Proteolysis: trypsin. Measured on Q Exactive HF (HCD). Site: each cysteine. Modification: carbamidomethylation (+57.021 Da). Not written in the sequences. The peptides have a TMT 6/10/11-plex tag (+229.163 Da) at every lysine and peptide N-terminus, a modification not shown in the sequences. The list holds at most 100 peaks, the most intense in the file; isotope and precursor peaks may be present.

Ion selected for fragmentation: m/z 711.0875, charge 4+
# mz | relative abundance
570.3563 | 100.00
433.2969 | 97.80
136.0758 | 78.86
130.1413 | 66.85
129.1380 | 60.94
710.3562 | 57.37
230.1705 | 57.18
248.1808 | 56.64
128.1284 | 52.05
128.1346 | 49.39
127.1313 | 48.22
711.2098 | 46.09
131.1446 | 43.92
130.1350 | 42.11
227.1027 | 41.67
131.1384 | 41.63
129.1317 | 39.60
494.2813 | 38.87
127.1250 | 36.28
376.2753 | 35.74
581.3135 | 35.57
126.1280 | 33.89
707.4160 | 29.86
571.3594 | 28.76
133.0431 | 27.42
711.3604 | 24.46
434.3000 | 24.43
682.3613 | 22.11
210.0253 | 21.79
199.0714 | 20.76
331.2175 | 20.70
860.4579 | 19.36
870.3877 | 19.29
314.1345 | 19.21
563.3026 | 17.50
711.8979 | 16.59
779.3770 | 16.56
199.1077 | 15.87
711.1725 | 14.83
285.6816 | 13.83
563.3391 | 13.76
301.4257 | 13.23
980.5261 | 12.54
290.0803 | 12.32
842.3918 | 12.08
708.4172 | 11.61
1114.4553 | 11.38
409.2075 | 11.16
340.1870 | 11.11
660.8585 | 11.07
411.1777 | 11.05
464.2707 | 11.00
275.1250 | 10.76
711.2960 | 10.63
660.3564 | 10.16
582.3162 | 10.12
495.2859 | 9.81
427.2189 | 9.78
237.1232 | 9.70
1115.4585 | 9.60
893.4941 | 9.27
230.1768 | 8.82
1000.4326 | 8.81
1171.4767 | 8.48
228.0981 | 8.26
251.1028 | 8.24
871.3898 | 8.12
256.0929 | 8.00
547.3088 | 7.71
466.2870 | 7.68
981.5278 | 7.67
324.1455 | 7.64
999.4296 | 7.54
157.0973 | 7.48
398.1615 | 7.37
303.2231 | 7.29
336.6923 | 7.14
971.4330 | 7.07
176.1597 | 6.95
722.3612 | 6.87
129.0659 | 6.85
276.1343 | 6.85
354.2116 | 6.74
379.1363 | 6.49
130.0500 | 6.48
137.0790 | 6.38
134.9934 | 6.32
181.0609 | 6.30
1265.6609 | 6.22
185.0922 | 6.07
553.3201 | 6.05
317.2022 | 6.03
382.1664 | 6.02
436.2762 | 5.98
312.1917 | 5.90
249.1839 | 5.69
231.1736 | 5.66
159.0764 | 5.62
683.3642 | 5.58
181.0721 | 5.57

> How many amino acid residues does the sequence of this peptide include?
A total of 20 residues.

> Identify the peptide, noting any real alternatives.
1. TYSECEDGTYSPEISWHHGK	near certain, 99%

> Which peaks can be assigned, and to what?
570.3563 y3, 433.2969 y2, 136.0758 Y immonium, 130.1413 tag reporter, 129.1380 tag reporter, 230.1705 cleaved tag, 128.1284 tag reporter, 128.1346 tag reporter, 127.1313 tag reporter, 131.1446 tag reporter, 130.1350 tag reporter, 227.1027 internal PE, 131.1384 tag reporter, 129.1317 tag reporter, 494.2813 b2, 127.1250 tag reporter, 376.2753 y1, 581.3135 b3, 126.1280 tag reporter, 707.4160 y4, 571.3594 y3+i, 133.0431 C(cam) immonium, 434.3000 y2+i, 331.2175 b1, 870.3877 b5, 314.1345 internal SPE, 563.3026 b3-H2O, 199.1077 internal PE-CO, 285.6816 y3^2, 980.5261 y6, 290.0803 internal EC, 842.3918 a5, 708.4172 y4+i, 1114.4553 b7, 340.1870 internal PEI, 660.8585 y9^2+i, 411.1777 internal SWH, 275.1250 internal HH, 660.3564 y9^2, 582.3162 b3+i, 495.2859 b2+i, 427.2189 internal SPEI, 1115.4585 b7+i, 893.4941 y5, 1000.4326 b6+i, 1171.4767 b8, 251.1028 internal YS, 871.3898 b5+i, 547.3088 y7^2, 466.2870 a2, 981.5278 y6+i, 324.1455 internal WH, 999.4296 b6, 157.0973 internal SP-CO, 303.2231 a1, 971.4330 a6, 354.2116 y4^2, 137.0790 Y immonium+i, 185.0922 internal SP, 553.3201 a3, 231.1736 cleaved tag+i, 159.0764 internal GT

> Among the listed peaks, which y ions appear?
y1, y2, y3, y4, y5, y6, y7 and y9.